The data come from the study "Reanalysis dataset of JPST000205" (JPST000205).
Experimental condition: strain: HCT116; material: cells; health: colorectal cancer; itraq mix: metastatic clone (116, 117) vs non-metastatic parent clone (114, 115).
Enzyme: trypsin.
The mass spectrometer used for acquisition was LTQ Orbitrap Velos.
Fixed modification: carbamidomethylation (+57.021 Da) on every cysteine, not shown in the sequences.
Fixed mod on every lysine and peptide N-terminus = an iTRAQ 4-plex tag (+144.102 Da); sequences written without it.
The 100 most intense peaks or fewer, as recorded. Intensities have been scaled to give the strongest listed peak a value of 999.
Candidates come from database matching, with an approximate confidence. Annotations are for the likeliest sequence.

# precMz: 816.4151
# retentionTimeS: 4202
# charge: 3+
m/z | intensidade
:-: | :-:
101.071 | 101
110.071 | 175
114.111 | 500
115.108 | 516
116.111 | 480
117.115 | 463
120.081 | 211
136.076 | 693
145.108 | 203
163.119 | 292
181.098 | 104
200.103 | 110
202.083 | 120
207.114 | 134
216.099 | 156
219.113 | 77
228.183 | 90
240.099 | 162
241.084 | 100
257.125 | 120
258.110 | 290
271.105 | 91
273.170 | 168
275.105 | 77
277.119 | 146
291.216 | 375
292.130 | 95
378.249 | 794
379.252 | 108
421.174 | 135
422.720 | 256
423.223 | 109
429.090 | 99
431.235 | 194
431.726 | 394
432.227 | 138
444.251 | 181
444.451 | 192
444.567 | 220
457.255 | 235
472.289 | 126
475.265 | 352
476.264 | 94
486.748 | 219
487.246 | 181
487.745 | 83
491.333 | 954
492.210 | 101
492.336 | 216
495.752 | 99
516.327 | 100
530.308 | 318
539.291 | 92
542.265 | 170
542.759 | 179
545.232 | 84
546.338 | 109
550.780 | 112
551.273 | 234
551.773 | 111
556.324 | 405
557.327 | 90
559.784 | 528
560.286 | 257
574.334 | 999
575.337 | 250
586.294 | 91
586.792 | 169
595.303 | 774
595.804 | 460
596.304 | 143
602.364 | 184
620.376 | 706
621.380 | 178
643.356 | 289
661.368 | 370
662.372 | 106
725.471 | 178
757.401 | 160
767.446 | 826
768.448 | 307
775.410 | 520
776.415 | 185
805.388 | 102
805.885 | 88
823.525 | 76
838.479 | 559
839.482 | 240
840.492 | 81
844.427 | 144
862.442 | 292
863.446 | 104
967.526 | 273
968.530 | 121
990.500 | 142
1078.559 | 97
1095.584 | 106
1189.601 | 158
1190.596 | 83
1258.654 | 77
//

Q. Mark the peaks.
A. y1 +K 291.216, y2 +S 378.249, y3 +I 491.333, y4 +E 620.376, y5 +F 767.446, y6 +A 838.479, y7 +E 967.526, y8 +Q 1095.584, y9 +Y 1258.654, b1 +Q 273.170, b3 +TT 475.265, b4 +V 574.334, b5 +S 661.368, b6 +N 775.410, b7 +S 862.442, b8 +Q 990.500, b10 +QA 1189.601, y4-18 602.364, y8-17 1078.559, y8-18^2 539.291, b3-18 457.255, b4-18 556.324, b5-18 643.356, b6-18 757.401, b7-18 844.427, a4 546.338, internal QA 200.103, internal SN 202.083, internal SQ 216.099, internal AF 219.113, internal QE-18 240.099, internal QQ 257.125, internal QE 258.110, internal FE 277.119, internal YQ 292.130, internal YQE 421.174, internal AYQE 492.210, imm. Q 101.071, imm. F 120.081, imm. Y 136.076, tag reporter 114.111, tag reporter 115.108, tag reporter 116.111, tag reporter 117.115, y2 iso1 379.252, b3 iso1 476.264, y3 iso1 492.336, b4-18 iso1 557.327, b4 iso1 575.337, y4 iso1 621.380, b5 iso1 662.372, y5 iso1 768.448, b6 iso1 776.415, y6 iso1 839.482, y6 iso2 840.492, b7 iso1 863.446, y7 iso1 968.530, b10 iso1 1190.596

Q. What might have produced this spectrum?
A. QTTVSNSQQAYQEAFEISK [99%]

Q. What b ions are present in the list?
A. b1, b3, b4, b5, b6, b7, b8 and b10.

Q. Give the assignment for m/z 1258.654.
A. m/z 1258.654: y9, the last 9 residues (YQEAFEISK), charge 1+.

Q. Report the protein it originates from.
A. 14-3-3 protein beta/alpha (YWHAB, P31946), residues 141 to 159.

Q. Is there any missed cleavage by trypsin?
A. None present.